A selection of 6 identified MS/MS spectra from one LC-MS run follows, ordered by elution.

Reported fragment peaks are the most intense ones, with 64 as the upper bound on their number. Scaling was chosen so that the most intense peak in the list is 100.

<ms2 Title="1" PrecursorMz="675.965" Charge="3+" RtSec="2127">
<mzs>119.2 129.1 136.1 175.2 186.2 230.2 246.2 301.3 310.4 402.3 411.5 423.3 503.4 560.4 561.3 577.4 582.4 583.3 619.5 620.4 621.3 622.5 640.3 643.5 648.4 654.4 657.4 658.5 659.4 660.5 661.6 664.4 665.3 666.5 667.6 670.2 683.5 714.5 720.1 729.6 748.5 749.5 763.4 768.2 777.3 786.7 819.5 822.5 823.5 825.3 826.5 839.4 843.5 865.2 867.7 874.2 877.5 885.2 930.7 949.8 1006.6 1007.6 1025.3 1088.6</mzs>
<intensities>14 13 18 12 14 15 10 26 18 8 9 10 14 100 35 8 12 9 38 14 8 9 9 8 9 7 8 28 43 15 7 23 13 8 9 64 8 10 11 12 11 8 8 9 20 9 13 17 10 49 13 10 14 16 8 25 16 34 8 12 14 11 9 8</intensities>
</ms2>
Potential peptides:
#1 QESENSCNKEEEPVFTR | 0.90
Species: Homo sapiens; Observed mass: 2024.873 Da
Ions assigned:
y1	175.2
y3	423.3
y5	619.5
y5²⁺	310.4
y6	748.5
y7	877.5
y8	1006.6
y12²⁺	720.1
y13²⁺	777.3
y15²⁺	885.2
y16²⁺	949.8
b6-H2O	657.4
a2	230.2
a5	560.4
precursor-H2O³⁺	670.2
y5 iso1	620.4
y8 iso1	1007.6

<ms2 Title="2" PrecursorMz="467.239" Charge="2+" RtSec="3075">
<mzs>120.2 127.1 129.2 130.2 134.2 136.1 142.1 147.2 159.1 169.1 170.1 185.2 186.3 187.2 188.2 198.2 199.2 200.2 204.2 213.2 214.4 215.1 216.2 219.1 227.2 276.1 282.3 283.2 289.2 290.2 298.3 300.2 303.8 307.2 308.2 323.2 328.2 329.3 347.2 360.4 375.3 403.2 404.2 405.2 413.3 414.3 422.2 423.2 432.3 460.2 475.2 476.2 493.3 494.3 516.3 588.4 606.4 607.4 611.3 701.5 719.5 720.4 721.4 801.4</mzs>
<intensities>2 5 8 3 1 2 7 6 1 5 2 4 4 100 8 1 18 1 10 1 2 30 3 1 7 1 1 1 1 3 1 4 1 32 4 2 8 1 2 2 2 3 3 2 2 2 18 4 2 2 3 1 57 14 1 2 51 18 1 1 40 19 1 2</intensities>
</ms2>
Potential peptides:
#1 DVIIADCGK | 0.90
Species: Homo sapiens; Observed mass: 932.463 Da
Ions assigned:
y1	147.2
y2	204.2
y3	307.2
y4	422.2
y5	493.3
y6	606.4
y7	719.5
b2	215.1
b3	328.2
y1-H2O	129.2
y2-H2O	186.3
y3-NH3	290.2
y5-H2O	475.2
a2	187.2
a3	300.2
y5 iso1	494.3
y6 iso1	607.4
y7 iso1	720.4

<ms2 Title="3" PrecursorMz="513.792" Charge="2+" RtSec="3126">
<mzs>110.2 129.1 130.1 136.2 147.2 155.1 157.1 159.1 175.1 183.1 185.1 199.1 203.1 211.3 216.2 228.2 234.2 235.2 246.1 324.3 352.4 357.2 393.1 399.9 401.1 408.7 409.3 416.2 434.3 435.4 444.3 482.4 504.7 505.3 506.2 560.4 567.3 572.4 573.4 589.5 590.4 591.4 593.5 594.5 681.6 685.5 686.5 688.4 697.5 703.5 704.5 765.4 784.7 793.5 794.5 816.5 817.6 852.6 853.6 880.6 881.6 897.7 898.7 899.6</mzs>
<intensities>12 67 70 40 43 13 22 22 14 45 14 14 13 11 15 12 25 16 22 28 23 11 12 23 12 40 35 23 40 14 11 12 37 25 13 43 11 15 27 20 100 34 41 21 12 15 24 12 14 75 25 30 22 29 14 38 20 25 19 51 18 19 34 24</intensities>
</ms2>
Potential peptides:
#1 [-17.0265]-QVLIRPCSK | 0.90
Species: Homo sapiens; Observed mass: 1025.569 Da
Ions assigned:
y1	147.2
y2	234.2
y4	434.3
y5	590.4
y6	703.5
y6²⁺	352.4
y7	816.5
y7²⁺	408.7
b2	211.3
b3	324.3
b5	593.5
b7	793.5
b8	880.6
y1-H2O	129.1
y2-H2O	216.2
y4-H2O	416.2
y5-NH3	573.4
y6-H2O	685.5
a2	183.1
a8	852.6
precursor-H2O²⁺	504.7
y4 iso1	435.4
y5 iso1	591.4
b5 iso1	594.5
y6 iso1	704.5
b7 iso1	794.5
y7 iso1	817.6
b8 iso1	881.6

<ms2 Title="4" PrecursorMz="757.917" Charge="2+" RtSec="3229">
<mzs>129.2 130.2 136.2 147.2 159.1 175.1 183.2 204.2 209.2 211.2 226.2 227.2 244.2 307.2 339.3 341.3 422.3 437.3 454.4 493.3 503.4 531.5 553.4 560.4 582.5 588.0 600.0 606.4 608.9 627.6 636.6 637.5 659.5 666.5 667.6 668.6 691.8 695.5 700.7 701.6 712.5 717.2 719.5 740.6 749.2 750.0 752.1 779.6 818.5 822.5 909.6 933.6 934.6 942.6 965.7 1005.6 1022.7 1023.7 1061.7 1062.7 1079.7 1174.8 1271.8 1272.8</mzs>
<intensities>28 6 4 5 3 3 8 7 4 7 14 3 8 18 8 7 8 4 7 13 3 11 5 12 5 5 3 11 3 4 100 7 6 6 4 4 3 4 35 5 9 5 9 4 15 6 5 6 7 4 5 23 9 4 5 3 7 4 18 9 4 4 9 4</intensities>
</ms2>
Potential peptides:
#1 DKPLKDVIIADCGK | 0.90
Species: Homo sapiens; Observed mass: 1513.819 Da
Ions assigned:
y1	147.2
y2	204.2
y3	307.2
y4	422.3
y5	493.3
y6	606.4
y7	719.5
y8	818.5
y9	933.6
y10	1061.7
y10²⁺	531.5
y11	1174.8
y11²⁺	588.0
y12	1271.8
y12²⁺	636.6
y13²⁺	700.7
b2	244.2
b3	341.3
b4	454.4
b5	582.5
b8	909.6
b9	1022.7
y1-H2O	129.2
b2-H2O	226.2
b4-NH3	437.3
b7-NH3	779.6
precursor-H2O²⁺	749.2
y9 iso1	934.6
b9 iso1	1023.7
y10 iso1	1062.7
y12 iso1	1272.8

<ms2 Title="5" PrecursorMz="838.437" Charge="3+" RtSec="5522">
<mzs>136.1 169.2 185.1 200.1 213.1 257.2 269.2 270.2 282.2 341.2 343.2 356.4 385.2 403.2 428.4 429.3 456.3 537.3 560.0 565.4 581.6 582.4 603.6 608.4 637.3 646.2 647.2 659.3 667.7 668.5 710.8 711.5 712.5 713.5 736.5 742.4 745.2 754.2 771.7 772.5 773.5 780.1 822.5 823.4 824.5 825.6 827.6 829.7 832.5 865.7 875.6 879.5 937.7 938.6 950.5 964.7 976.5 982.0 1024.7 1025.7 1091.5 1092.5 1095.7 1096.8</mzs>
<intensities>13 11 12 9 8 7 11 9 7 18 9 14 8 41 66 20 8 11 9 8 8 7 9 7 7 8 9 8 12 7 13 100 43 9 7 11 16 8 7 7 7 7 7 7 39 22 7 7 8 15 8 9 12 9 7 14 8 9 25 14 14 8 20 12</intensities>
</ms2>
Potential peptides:
#1 VIQNSTECTDAQQASLLPSVPALK | 0.90
Species: Homo sapiens; Observed mass: 2512.289 Da
Ions assigned:
y4	428.4
y7	711.5
y7²⁺	356.4
y8	824.5
y9	937.7
y10	1024.7
y11	1095.7
b2	213.1
b3	341.2
b7	772.5
b8	875.6
b9	976.5
b10	1091.5
b18²⁺	950.5
b14-H2O²⁺	736.5
b15-H2O²⁺	780.1
a2	185.1
precursor-H2O³⁺	832.5
y4 iso1	429.3
y7 iso1	712.5
y8 iso1	825.6
y10 iso1	1025.7
b10 iso1	1092.5
y11 iso1	1096.8

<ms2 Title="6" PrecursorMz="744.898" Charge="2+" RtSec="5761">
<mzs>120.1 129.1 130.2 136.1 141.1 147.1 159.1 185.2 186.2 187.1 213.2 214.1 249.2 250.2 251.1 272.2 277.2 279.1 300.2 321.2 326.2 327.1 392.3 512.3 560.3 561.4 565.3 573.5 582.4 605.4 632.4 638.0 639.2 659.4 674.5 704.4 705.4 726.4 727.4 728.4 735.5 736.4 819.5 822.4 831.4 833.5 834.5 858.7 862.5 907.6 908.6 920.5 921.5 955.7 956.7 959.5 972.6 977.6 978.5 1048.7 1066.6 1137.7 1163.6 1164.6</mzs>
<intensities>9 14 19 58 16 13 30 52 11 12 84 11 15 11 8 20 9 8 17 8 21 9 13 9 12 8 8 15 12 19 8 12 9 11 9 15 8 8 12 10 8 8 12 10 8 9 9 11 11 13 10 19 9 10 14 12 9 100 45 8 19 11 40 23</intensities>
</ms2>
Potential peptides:
#1 LVIWGTDVNVAACK | 0.90
Species: Homo sapiens; Observed mass: 1487.781 Da
Ions assigned:
y1	147.1
y2	250.2
y3	321.2
y4	392.3
y6	605.4
y7	704.4
y8	819.5
y9	920.5
y10	977.6
y11	1163.6
y11²⁺	582.4
b2	213.2
b3	326.2
b4	512.3
y1-H2O	129.1
y1-NH3	130.2
y10-H2O	959.5
a2	185.2
precursor-H2O²⁺	735.5
immonium W	159.1
y7 iso1	705.4
y9 iso1	921.5
y10 iso1	978.5
y11 iso1	1164.6

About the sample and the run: Organism(s): Homo sapiens. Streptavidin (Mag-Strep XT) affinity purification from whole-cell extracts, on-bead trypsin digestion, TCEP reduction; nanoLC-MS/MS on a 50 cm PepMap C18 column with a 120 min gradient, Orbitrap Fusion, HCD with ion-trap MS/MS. Experimental condition: strain: HEK-293T/17; material: cells, whole-cell extract; extract: streptavidin affinity purification, on-bead tryptic digest. Cleaved with trypsin. Spectra were acquired by HCD fragmentation; the instrument was Orbitrap Fusion. Fragments were measured at unit resolution, so match them within 0.5 m/z.